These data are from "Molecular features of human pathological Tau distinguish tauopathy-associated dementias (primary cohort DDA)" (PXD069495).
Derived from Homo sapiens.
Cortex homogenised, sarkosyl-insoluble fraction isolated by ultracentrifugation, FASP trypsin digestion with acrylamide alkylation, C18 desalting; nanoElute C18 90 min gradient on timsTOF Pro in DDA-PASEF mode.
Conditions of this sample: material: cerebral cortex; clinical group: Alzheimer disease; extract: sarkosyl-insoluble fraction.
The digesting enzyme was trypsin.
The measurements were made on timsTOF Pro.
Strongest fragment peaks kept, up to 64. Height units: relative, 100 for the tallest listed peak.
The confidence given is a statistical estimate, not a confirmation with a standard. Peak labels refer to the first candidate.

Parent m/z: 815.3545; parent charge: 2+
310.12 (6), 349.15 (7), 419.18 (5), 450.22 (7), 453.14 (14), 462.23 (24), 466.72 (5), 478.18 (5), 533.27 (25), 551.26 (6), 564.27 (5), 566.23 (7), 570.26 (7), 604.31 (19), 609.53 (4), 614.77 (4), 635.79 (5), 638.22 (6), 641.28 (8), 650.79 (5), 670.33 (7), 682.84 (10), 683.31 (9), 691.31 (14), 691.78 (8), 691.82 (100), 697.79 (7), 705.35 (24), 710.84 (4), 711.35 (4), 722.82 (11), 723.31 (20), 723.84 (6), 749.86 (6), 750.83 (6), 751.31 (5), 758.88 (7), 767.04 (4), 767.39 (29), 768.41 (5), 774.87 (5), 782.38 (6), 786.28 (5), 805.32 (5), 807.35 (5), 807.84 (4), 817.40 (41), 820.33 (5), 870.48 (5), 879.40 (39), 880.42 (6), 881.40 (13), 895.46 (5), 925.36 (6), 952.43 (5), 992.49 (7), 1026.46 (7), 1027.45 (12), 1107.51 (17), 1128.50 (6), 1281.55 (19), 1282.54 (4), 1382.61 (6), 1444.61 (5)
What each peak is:
b3 349.15
int. YC[Propionamide]D 453.14
y4 462.23
y5 533.27
int. YC[Propionamide]DI 566.23
y6 604.31
b5 638.22
y11++ 641.28
y7 705.35
y12++ 722.82
a6 723.31
b6 751.31
y8 879.40
b7 925.36
y9 992.49
y10 1107.51
y11 1281.55
b11 1282.54
y12 1444.61
Candidates, best first:
* GQYC[Propionamide]DIC[Propionamide]TAANSNK | 99%
Mods: propionamide on C4 and propionamide on C7
Elemental formula: C65H104N20O25S2
Monoisotopic mass: 1628.6923 Da
Explained intensity: 38%
Protein match: Laminin subunit alpha-5 (LAMA5, O15230)
Position in protein: 100-113
Species: Homo sapiens
Observed mass: 1628.694 Da
Residues whose order the peaks leave open: G1-Q2, S12-K14